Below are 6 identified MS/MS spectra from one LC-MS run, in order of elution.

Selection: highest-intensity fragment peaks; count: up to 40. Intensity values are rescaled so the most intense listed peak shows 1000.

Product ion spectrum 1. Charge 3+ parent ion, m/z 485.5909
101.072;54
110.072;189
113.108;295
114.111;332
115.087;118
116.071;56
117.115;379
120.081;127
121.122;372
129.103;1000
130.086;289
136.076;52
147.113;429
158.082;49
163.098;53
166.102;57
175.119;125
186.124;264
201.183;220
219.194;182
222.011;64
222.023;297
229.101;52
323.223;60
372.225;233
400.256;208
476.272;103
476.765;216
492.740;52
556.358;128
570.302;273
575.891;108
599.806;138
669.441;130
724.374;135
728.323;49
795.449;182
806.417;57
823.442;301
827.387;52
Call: AGKPMFSHQVPQK [90%]
Stretches of unproven order: A1-K3, P4-F6, S7-Q9, P11-Q12
Fragment assignments: 101.072 -> a2+, 110.072 -> immonium H, 120.081 -> immonium F, 129.103 -> y1-H2O+, 130.086 -> y1-NH3+, 147.113 -> y1+, 372.225 -> y3+, 492.740 -> b9++, 599.806 -> y10++, 728.323 -> internal PMFSHQ, 806.417 -> y7-NH3+, 823.442 -> y7+

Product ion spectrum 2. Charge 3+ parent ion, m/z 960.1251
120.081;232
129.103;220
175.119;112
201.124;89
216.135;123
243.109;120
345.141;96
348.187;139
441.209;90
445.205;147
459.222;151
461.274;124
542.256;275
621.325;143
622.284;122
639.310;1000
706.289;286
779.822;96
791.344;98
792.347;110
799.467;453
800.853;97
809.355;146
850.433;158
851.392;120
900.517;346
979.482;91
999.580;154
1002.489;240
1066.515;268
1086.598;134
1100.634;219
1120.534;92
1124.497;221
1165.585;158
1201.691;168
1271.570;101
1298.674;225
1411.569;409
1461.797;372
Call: GAHGEGNSVSLDFQNSLVSKPDPPPSQN [90%]
Stretches of unproven order: G1-V9, S10-D12, Q14-S16, P21-D22, P25-N28
Fragment assignments: 120.081 -> immonium F, 216.135 -> internal SK, 243.109 -> y2-H2O+, 445.205 -> y4+, 542.256 -> y5+, 622.284 -> y6-NH3+, 639.310 -> y6+, 791.344 -> b9-H2O+, 792.347 -> b16-NH3++, 800.853 -> b16++, 809.355 -> b9+, 851.392 -> y8+, 979.482 -> y9+, 1066.515 -> y10+, 1120.534 -> b22++, 1124.497 -> b12+, 1165.585 -> y11+, 1271.570 -> b13+
Likely interfering peptide: LSGSNPYTTVTPQIINSK/2 at m/z 960.51, with 201.124 -> b2+, 348.187 -> y3+, 459.222 -> b5+, 461.274 -> y4+, 799.467 -> y7+, 900.517 -> y8+, 999.580 -> y9+, 1100.634 -> y10+, 1461.797 -> y13+

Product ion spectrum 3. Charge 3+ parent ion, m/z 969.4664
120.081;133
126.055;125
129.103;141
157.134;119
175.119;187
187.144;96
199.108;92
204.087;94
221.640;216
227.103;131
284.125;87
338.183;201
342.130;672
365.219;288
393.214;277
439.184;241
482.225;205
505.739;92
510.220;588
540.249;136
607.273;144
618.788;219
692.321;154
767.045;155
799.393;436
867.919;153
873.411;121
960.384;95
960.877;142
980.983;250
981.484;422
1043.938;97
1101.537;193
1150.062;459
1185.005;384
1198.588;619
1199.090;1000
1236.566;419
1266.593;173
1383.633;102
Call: PEDPAPPPGSPPQALAFPEHGSVYEYR isolated at M+1 [90%]
Stretches of unproven order: P1-E2, P8-S10, P11-A16, P18-E19, G21-E25
Fragment assignments: 120.081 -> immonium F, 175.119 -> y1+, 199.108 -> a2+, 227.103 -> b2+, 284.125 -> internal DPA, 338.183 -> y2+, 342.130 -> b3+, 439.184 -> b4+, 482.225 -> a5+, 505.739 -> y8++, 510.220 -> b5+, 607.273 -> b6+, 618.788 -> y10++, 692.321 -> y11++, 873.411 -> y7+, 980.983 -> y17++, 981.484 -> y17++ 13C, 1101.537 -> y20++, 1150.062 -> y21++, 1198.588 -> y22++, 1199.090 -> y22++ 13C, 1236.566 -> y10+, 1383.633 -> y11+

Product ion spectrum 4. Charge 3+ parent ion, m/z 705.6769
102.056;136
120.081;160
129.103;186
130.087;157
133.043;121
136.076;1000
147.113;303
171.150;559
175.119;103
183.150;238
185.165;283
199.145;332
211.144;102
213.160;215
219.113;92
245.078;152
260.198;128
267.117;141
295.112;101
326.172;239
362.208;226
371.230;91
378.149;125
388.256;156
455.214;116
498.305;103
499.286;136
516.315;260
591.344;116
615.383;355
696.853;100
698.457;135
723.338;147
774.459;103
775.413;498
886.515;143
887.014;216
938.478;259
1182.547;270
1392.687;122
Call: VVYMTEPIDEYC[Carbamidomethyl]VQQLK [99%]
Stretches of unproven order: M4-E6, P7-I8, D9-E10
Fragment assignments: 102.056 -> immonium E, 129.103 -> y1-H2O+, 130.087 -> y1-NH3+, 133.043 -> immonium C(cam), 136.076 -> immonium Y, 147.113 -> y1+, 171.150 -> a2+, 183.150 -> internal PI-CO, 199.145 -> b2+, 211.144 -> internal PI, 245.078 -> internal DE, 260.198 -> y2+, 267.117 -> internal YM-CO, 295.112 -> internal YM, 326.172 -> internal PID, 362.208 -> b3+, 371.230 -> y3-NH3+, 388.256 -> y3+, 455.214 -> internal EPID, 498.305 -> y4-H2O+, 499.286 -> y4-NH3+, 516.315 -> y4+, 615.383 -> y5+, 723.338 -> b6+, 775.413 -> y6+, 938.478 -> y7+, 1182.547 -> y9+, 1392.687 -> y11+

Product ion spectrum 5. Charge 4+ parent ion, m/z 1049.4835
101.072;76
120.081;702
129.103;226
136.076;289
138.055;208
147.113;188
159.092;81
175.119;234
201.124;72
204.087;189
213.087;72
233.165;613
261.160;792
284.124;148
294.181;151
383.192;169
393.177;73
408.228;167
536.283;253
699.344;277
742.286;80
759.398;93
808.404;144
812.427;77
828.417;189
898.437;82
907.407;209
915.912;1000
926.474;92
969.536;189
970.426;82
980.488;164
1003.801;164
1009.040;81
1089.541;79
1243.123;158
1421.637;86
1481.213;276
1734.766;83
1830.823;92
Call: FLFPDAVSEKPLDGTTSTDNNNPPSESEDYNLYNQFK isolated at M+1 [85%]
Stretches of unproven order: F1-L2, P4-N22, P23-D29, N34-Q35
Fragment assignments: 101.072 -> immonium Q, 120.081 -> immonium F, 129.103 -> y1-H2O+, 136.076 -> immonium Y, 147.113 -> y1+, 213.087 -> internal PD, 233.165 -> a2+, 261.160 -> b2+, 284.124 -> internal PDA, 294.181 -> y2+, 383.192 -> internal PDAV, 408.228 -> b3+, 536.283 -> y4+, 699.344 -> y5+, 812.427 -> y6+, 907.407 -> y15-NH3++, 915.912 -> y15++, 926.474 -> y7+, 1089.541 -> y8+, 1830.823 -> y15+

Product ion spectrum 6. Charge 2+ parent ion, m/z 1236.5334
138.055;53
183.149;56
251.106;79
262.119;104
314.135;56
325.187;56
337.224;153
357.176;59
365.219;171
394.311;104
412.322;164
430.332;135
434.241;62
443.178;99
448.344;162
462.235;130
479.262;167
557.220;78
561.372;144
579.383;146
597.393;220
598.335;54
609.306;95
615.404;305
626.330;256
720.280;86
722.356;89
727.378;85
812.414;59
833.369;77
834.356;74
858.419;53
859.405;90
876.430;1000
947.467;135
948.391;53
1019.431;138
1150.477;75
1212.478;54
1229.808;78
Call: NPTDEYLDAMMNEAPGPINFTM isolated at M+1 [90%]
Stretches of unproven order: N1-E5, M11-E13, P15-G16, P17-F20, T21-M22
Fragment assignments: 251.106 -> y2+, 314.135 -> internal PTD, 325.187 -> internal PIN, 365.219 -> internal PGPI, 443.178 -> internal PTDE, 479.262 -> internal PGPIN, 557.220 -> b5+, 626.330 -> internal PGPINF, 720.280 -> b6+, 722.356 -> y6+, 833.369 -> b7+, 858.419 -> y8-H2O+, 859.405 -> y8-NH3+, 876.430 -> y8+, 947.467 -> y9+, 948.391 -> b8+, 1019.431 -> b9+, 1150.477 -> b10+

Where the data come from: Sample source (organism): Homo sapiens. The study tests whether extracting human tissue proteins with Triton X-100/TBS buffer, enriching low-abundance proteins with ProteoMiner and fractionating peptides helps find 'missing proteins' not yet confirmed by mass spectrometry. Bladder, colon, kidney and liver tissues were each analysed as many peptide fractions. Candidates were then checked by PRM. Note that fragmentation was by HCD.